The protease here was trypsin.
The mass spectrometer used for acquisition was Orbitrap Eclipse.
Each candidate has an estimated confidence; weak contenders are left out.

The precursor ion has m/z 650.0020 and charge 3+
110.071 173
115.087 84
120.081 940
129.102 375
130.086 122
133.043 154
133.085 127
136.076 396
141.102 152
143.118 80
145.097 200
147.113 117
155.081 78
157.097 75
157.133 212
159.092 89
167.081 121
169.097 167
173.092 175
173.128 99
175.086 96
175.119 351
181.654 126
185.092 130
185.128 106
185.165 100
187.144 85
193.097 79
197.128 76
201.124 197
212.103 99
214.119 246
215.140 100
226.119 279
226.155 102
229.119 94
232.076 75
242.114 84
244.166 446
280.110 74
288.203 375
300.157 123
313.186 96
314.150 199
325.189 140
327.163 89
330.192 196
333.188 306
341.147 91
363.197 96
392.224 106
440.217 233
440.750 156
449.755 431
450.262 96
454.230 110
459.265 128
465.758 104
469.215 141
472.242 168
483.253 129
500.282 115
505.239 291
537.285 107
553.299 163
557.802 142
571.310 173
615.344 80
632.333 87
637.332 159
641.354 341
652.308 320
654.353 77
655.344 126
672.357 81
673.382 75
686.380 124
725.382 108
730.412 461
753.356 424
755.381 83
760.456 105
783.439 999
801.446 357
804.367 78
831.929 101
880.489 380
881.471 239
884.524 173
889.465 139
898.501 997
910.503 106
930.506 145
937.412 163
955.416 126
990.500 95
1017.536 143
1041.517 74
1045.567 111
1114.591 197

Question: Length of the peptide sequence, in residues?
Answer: Number of residues: 20.

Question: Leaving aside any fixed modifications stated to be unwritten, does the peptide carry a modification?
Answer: Yes, namely carbamidomethylation on C9.

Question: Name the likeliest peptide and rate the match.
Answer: TALDAVTAC(+57.02)FPAGTLSGAPK
Estimated confidence: 99%
Could also be: none

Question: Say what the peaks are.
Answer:
- 120.08: F immonium
- 129.10: y1-H2O+
- 130.09: y1-NH3+
- 133.04: C(cam) immonium
- 145.10: a2+
- 147.11: y1+
- 155.08: b2-H2O+
- 173.09: b2+
- 226.12: internal PAG
- 226.16: y2-H2O+
- 244.17: y2+
- 300.16: internal ALD
- 392.22: y9-H2O++
- 440.75: y10-H2O++
- 449.76: y10++
- 454.23: b5-H2O+
- 472.24: b5+
- 553.30: b6-H2O+
- 571.31: b6+
- 654.35: b7-H2O+
- 672.36: b7+
- 673.38: y7+
- 725.38: b8-H2O+
- 730.41: y8+
- 783.44: y9-H2O+
- 801.45: y9+
- 880.49: y10-H2O+
- 881.47: y10-NH3+
- 898.50: y10+
- 1045.57: y11+